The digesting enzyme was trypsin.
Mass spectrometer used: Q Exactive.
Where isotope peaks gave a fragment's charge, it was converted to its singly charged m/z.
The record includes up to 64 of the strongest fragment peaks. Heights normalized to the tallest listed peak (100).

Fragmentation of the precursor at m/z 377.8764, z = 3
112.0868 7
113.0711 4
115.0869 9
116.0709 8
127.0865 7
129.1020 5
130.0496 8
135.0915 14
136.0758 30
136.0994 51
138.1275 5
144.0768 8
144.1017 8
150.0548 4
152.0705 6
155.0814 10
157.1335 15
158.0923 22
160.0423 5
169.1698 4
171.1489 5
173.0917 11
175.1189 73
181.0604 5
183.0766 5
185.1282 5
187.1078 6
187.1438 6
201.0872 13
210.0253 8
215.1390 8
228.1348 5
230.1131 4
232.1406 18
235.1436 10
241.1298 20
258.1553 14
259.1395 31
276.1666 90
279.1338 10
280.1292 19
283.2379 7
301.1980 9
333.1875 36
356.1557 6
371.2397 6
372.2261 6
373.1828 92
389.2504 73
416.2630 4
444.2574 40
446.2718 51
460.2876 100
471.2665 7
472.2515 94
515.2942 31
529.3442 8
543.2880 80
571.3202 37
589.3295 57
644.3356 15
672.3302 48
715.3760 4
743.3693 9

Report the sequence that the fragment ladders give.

Given a precursor m/z of 377.8764 and a charge of 3+, the neutral mass equals 1130.607 Da.

The y ladder begins at 19.018 (water plus a proton) and is read from the C-terminus:
y1 175.1189: +156.1011 = R
y2 276.1666: +101.0477 = T
y3 389.2504: +113.0838 = L/I
y4 460.2876: +71.0372 = A
y5 589.3295: +129.0419 = E
Gap between the last y ion and the whole peptide (MH+): 542.29 = an unresolved gap

b ladder, starting at 1.007 for a proton, read from the N-terminus:
b2 258.1553: +257.1480 = a gap (could be E + K, or R + T, in either order)
b3 373.1828: +115.0275 = D
b4 472.2515: +99.0687 = V
b5 543.2880: +71.0365 = A
b6 672.3302: +129.0422 = E
b7 743.3693: +71.0391 = A
From the final b ion to the full peptide (MH+, water subtracted): 370.23 = an unresolved gap

Combined: [257.1480]DVAEALTR. These steps give only the mass of each gap. L = Leu or Ile.

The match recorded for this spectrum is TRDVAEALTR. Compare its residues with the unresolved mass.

257.1480 Da is TR, whose residues add up to 257.149.
Peptide mass: 1130.604 Da (calculated).

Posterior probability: 0.99
Peak annotations:
- 460.29: y4
- 472.25: b4
- 373.18: b3
- 276.17: y2
- 543.29: b5
- 175.12: y1
- 389.25: y3
- 589.33: y5
- 672.33: b6
- 444.26: a4
- 571.32: y5-H2O
- 259.14: y2-NH3
- 515.29: a5
- 158.09: y1-NH3
- 241.13: b2-NH3
- 157.13: internal AL-CO
- 644.34: a6
- 258.16: b2
- 201.09: internal AE
- 173.09: internal AE-CO
- 743.37: b7
- 215.14: internal LT
- 112.09: R-NH3 immonium
- 372.23: y3-NH3
- 187.14: internal LT-CO
- 356.16: b3-NH3
- 371.24: y3-H2O
- 185.13: internal AL
- 183.08: internal AE-H2O
- 715.38: a7